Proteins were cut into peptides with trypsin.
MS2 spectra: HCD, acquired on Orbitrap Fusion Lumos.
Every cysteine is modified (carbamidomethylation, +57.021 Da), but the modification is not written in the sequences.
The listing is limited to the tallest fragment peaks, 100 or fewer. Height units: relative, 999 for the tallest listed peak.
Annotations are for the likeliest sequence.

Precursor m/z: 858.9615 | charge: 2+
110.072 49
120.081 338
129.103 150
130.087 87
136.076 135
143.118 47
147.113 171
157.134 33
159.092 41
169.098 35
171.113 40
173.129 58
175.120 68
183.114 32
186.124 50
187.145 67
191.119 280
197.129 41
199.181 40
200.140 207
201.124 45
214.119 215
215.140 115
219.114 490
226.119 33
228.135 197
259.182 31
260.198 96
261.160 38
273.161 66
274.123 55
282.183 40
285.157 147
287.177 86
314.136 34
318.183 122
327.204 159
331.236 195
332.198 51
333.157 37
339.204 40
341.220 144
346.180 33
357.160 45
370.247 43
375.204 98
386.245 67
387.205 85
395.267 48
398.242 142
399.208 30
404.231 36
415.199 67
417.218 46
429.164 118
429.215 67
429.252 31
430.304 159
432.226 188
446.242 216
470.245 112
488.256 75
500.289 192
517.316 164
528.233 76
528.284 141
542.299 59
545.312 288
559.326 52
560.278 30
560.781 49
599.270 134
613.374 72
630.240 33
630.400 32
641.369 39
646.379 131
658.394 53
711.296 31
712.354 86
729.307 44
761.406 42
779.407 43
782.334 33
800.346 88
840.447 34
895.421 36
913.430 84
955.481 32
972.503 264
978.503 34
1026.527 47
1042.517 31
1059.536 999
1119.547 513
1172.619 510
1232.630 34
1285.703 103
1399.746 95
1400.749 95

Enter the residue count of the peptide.
It contains 16 residues.

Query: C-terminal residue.
Lysine, K.

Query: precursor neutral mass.
1715.908 Da, where the mass equals 2 times (m/z − 1.00728).

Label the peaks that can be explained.
mz,ion
120.081,imm F
129.103,y1-H2O
130.087,y1-NH3
143.118,internal-AV-CO
147.113,y1
171.113,internal-AV
173.129,internal-IS-CO
183.114,internal-IS-H2O
186.124,internal-VN-CO
191.119,a2
200.140,internal-NL-CO
201.124,internal-IS
214.119,internal-VN
219.114,b2
228.135,internal-NL
260.198,y2
285.157,internal-AVN
314.136,internal-PDT
318.183,b3
327.204,internal-VNL
331.236,y3
341.220,internal-NLI
398.242,internal-AVNL
404.231,a4
415.199,b4-NH3
429.164,internal-PDTD
430.304,y4
432.226,b4
517.316,a5
528.233,internal-PDTDV
528.284,b5-NH3
545.312,b5
599.270,internal-PDTDVA
630.400,a6
641.369,b6-NH3
646.379,y6
658.394,b6
761.406,y7
840.447,y8-H2O
955.481,y9-NH3
972.503,y9
1042.517,y10-NH3
1059.536,y10
1172.619,y11
1285.703,y12
1399.746,y13
1400.749,y13 isotope

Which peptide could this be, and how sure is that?
* FAVNLISNPDTDVAIK: very high